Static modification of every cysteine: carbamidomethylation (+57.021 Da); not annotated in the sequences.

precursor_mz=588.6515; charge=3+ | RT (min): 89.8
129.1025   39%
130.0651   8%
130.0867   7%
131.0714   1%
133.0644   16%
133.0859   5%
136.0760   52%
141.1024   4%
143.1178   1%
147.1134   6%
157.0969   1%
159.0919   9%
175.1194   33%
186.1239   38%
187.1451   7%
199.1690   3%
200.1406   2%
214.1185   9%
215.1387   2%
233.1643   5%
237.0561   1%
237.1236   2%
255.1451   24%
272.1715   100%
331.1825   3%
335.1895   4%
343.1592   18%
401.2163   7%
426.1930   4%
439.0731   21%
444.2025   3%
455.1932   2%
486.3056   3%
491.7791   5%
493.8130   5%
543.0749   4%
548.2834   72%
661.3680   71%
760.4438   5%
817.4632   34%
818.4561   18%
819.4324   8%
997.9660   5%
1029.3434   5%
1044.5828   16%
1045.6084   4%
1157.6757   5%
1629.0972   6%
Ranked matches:
- NVETYLGGLGVLFEPR [0.99]
PTMs: none
Elemental formula: C81H126N20O24
Precursor mass error: +4.1 ppm
Share of listed intensity explained: 76%
Cleavages seen: 12 of 15
Fragment matches:
129.1025   39% "int. GV-CO"
130.0651   8% "unassigned"
130.0867   7% "unassigned"
131.0714   1% "unassigned"
133.0644   16% "unassigned"
133.0859   5% "unassigned"
136.0760   52% "Y immonium"
141.1024   4% "unassigned"
143.1178   1% "unassigned"
147.1134   6% "unassigned"
157.0969   1% "int. GV"
159.0919   9% "unassigned"
175.1194   33% "y1"
186.1239   38% "a2"
187.1451   7% "unassigned"
199.1690   3% "unassigned"
200.1406   2% "unassigned"
214.1185   9% "b2"
215.1387   2% "unassigned"
233.1643   5% "unassigned"
237.0561   1% "unassigned"
237.1236   2% "unassigned"
255.1451   24% "y2-NH3"
272.1715   100% "y2"
331.1825   3% "y5²⁺"
335.1895   4% "unassigned"
343.1592   18% "b3"
401.2163   7% "y3"
426.1930   4% "b4-H2O"
439.0731   21% "unassigned"
444.2025   3% "b4"
455.1932   2% "unassigned"
486.3056   3% "unassigned"
491.7791   5% "unassigned"
493.8130   5% "unassigned"
543.0749   4% "unassigned"
548.2834   72% "y4"
661.3680   71% "y5"
760.4438   5% "y6"
817.4632   34% "y7"
818.4561   18% "unassigned"
819.4324   8% "unassigned"
997.9660   5% "unassigned"
1029.3434   5% "unassigned"
1044.5828   16% "y10"
1045.6084   4% "unassigned"
1157.6757   5% "y11"
1629.0972   6% "unassigned"

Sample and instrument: The specimen is from Arabidopsis thaliana. The enzyme used for digestion was trypsin. The instrument in this experiment was Q Exactive.